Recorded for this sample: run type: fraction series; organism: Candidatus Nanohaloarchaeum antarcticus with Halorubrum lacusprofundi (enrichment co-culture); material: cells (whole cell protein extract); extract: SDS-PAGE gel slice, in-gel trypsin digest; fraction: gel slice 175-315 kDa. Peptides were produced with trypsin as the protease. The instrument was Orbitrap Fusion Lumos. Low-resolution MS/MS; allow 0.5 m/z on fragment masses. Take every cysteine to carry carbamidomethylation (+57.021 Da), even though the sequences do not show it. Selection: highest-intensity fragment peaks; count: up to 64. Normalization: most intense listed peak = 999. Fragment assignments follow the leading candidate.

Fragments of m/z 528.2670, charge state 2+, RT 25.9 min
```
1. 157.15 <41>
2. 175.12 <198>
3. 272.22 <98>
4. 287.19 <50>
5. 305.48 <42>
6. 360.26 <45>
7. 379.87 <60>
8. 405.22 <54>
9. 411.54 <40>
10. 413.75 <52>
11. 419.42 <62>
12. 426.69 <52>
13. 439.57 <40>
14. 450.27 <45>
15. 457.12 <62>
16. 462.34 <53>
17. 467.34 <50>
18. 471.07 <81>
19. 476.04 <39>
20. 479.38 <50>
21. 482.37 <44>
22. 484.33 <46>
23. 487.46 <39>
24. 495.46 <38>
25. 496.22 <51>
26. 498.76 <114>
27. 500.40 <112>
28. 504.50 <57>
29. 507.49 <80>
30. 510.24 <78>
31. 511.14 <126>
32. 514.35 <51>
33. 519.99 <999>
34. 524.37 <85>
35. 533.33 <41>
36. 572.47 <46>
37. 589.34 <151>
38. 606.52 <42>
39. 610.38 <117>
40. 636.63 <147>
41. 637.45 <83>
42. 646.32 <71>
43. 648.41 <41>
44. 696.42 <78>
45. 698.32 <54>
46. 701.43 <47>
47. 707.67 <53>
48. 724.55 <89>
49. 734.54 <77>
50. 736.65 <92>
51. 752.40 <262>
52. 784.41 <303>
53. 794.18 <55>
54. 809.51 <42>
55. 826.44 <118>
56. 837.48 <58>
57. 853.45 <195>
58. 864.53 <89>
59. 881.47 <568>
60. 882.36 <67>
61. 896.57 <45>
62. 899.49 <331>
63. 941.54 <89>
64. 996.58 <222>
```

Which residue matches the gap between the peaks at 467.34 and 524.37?
Peak-to-peak difference 57.03; matches glycine (G), residue mass 57.02.

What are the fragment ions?
- 175.12: y1 +R
- 467.34: y3 +YE
- 524.37: y4 +G
- 784.41: y6 +FI
- 899.49: y7 +D
- 272.22: b2 +RD
- 589.34: b5 +FIG
- 752.40: b6 +Y
- 881.47: b7 +E
- 157.15: y1-H2O
- 287.19: y2-NH3
- 514.35: b4-H2O
- 864.53: b7-NH3
- 853.45: a7

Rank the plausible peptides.
RDFIGYER (99%)